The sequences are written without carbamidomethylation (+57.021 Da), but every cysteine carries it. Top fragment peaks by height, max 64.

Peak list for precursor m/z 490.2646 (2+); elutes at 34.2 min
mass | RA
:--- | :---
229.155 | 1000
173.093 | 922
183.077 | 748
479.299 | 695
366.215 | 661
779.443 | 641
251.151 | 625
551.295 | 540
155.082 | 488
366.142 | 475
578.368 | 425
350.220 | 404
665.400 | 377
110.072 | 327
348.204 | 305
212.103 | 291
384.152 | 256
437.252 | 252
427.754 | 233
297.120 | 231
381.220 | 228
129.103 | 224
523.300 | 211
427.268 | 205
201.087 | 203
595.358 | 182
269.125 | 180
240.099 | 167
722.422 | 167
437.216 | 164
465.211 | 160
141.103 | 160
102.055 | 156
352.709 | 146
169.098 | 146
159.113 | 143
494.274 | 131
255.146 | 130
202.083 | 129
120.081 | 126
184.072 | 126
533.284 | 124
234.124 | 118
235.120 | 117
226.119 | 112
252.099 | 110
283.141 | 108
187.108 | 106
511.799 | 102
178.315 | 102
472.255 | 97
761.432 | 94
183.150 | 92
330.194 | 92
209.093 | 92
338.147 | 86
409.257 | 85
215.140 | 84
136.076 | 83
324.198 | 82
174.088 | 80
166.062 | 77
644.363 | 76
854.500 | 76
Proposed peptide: EAGGSVIHPL
Match confidence: 99%
Also possible: none close
PTMs: none | Formula: C43H70N12O14 | Calculated mass: 978.5134 Da | Matched intensity: 63% | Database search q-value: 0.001 | Source protein: Prenylcysteine oxidase 1 (PCYOX1, Q9UHG3) | Observed mass: 978.515 Da | Order not shown by the fragments: E1-A2, P9-L10
Matched peaks: 229.16 -> y2, 173.09 -> a2, 183.08 -> b2-18, 479.30 -> y4, 366.22 -> y3, 779.44 -> y8, 251.15 -> internal IH, 578.37 -> y5, 350.22 -> internal VIH, 665.40 -> y6, 110.07 -> imm. H, 348.20 -> y3-18, 384.15 -> b5-18, 437.25 -> internal SVIH, 297.12 -> b4-18, 381.22 -> y8-18^2+, 201.09 -> b2, 240.10 -> b3-18, 722.42 -> y7, 102.06 -> a1, 352.71 -> y7-18^2+, 169.10 -> internal SV-18, 159.11 -> internal SV-28, 202.08 -> internal GGS, 184.07 -> internal GGS-18, 235.12 -> internal HP, 187.11 -> internal SV, 761.43 -> y8-18, 324.20 -> y6-18^2+

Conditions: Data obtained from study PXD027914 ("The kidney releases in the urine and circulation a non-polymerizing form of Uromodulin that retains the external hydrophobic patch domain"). Derived from Homo sapiens. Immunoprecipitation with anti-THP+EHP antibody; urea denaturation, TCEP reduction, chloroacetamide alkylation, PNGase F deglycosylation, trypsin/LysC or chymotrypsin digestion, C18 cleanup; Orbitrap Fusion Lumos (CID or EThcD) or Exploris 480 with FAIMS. Recorded for this sample: method: Orbitrap Fusion Lumos, chymotrypsin digest, EThcD. Digestion of the proteins employed chymotrypsin. Which fragmentation method? HCD.